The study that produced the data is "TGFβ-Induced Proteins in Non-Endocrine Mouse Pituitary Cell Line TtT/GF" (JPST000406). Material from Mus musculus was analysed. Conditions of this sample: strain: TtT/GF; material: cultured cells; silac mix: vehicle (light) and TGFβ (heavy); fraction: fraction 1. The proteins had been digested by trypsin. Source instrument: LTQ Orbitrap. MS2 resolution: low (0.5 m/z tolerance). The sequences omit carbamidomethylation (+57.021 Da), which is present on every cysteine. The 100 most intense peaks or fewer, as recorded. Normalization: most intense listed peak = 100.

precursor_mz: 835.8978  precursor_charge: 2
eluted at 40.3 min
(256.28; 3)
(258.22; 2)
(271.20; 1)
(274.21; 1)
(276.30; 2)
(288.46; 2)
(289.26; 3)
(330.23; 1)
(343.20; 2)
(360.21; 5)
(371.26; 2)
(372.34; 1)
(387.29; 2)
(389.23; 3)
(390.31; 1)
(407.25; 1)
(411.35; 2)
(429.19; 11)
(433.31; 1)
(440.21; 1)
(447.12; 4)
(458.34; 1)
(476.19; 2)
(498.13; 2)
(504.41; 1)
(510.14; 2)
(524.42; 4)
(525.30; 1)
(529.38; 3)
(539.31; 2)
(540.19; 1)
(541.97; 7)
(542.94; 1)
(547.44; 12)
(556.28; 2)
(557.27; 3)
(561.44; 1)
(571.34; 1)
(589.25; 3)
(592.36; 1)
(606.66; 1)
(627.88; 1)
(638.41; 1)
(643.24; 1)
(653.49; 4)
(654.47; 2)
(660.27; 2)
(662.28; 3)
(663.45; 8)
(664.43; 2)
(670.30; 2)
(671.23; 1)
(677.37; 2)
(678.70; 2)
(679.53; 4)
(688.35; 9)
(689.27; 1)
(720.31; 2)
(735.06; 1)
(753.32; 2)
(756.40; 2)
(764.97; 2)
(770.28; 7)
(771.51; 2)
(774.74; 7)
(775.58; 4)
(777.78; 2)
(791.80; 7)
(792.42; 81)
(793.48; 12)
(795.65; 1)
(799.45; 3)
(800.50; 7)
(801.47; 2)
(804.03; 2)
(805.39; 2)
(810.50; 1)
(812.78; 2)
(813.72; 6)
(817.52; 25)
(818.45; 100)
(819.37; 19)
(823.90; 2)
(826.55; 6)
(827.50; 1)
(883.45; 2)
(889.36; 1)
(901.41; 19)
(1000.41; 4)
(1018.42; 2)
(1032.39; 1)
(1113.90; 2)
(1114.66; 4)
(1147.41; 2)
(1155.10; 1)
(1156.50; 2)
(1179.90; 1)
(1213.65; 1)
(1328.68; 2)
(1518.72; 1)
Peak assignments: y4 at 524.42; y6 at 800.50; y7 at 901.41; y9 at 1114.66; b6 at 557.27; b8 at 770.28; y7-H2O at 883.45; b8-NH3 at 753.32; a6 at 529.38; y4 M+1 at 525.30; y6 M+1 at 801.47
Peptide call: AAAEDVNVTFEDQQK[Label:13C(6)]
How sure: 90%
Other possibilities: -
Molecular formula: C64[13C]6H109N19O28 | Calculated monoisotopic mass: 1669.7891 Da | Error: -4.8 ppm | Explained intensity: 11% | Bond coverage: 4 of 14 | Order not fixed by the main ion series: A1-V6, N7-V8, F10-E11, D12-K15